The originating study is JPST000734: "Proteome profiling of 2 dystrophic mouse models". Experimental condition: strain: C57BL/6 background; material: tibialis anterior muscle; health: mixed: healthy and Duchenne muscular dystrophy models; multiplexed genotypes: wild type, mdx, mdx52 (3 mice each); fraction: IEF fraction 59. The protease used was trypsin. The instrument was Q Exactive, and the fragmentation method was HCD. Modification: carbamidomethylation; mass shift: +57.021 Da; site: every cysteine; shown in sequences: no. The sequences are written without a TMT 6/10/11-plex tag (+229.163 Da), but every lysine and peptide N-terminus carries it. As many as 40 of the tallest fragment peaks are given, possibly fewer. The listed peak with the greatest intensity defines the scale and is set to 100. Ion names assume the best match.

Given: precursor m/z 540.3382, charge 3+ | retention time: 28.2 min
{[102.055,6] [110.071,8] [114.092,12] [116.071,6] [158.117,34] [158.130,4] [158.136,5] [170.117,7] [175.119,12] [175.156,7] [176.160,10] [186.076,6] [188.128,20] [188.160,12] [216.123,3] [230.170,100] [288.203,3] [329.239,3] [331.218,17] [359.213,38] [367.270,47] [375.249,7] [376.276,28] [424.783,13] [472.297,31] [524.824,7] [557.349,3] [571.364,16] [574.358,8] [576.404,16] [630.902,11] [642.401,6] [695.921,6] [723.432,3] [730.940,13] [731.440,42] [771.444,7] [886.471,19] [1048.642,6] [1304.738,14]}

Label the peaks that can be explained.
230.170 → cleaved tag
367.270 → y2++
359.213 → b1+
472.297 → b2+
376.276 → y1+
886.471 → b6+
331.218 → a1+
571.364 → b3+
424.783 → y3++
630.902 → y7++
574.358 → y6++
524.824 → y5++
771.444 → b5+
102.055 → immonium E
1048.642 → y5+
642.401 → b4+

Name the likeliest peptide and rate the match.
#1 ELVAEDKK [99%]